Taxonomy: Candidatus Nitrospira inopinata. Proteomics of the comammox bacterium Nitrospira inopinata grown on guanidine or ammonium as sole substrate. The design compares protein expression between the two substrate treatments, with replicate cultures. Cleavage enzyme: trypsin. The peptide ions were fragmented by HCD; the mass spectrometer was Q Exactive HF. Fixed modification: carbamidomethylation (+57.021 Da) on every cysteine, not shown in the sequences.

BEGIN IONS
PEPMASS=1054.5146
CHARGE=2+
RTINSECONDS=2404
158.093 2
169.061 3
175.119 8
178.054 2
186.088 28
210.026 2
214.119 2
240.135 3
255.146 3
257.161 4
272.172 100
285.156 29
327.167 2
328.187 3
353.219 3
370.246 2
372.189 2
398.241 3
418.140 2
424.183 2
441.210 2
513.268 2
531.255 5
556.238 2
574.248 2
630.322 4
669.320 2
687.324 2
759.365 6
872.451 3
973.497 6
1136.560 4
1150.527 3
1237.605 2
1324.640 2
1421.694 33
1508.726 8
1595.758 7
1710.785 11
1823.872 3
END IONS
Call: ANVIDSSPSTYTIEVSGDPR
Confidence: near certain, 99%
Lower-ranked matches: n/a
Monoisotopic mass: 2107.0069 Da
Bonds covered: 16 of 19
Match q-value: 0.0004
Source protein: Acetolactate synthase small subunit (ilvH, A0A0S4KPH1)
Position in protein: 110-129
Taxon: Candidatus Nitrospira
Observed mass: 2107.015 Da
Order not shown by the fragments: A1-N2, S16-D18
Peak assignments: 272.172 (y2+); 1421.694 (y13+); 285.156 (b3+); 186.088 (b2+); 1710.785 (y16+); 175.119 (y1+); 1508.726 (y14+); 1595.758 (y15+); 759.365 (y7+); 973.497 (y9+); 531.255 (y5+); 1136.560 (y10+); 257.161 (a3+); 630.322 (y6+); 1823.872 (y17+); 398.241 (b4+); 872.451 (y8+); 169.061 (b2-NH3+); 255.146 (y2-NH3+); 328.187 (internal VID); 513.268 (b5+); 1237.605 (y11+); 1324.640 (y12+); 669.320 (b7-H2O+); 214.119 (internal NV); 370.246 (a4+); 158.093 (a2+)